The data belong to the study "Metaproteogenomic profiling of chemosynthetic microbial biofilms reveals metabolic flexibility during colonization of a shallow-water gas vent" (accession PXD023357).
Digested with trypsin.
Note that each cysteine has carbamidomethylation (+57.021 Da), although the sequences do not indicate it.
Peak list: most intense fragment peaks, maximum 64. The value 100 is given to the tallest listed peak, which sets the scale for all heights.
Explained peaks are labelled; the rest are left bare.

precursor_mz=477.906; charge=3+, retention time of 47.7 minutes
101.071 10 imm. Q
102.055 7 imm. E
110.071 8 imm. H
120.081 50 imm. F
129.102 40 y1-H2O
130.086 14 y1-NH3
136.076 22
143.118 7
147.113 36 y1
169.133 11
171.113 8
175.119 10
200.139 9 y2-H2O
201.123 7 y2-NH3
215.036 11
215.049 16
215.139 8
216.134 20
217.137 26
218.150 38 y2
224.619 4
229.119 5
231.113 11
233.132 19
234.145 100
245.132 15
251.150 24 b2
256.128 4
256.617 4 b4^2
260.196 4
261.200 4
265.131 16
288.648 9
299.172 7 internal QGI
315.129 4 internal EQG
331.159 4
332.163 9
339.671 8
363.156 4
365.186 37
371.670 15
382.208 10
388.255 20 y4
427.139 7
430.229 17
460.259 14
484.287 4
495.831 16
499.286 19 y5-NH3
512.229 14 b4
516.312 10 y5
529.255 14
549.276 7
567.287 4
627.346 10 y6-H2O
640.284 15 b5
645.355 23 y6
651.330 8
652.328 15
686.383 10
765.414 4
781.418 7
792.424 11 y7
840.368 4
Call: LHNM[Oxidation]QFEQGIAK
Conf.: high
Other candidates: n/a
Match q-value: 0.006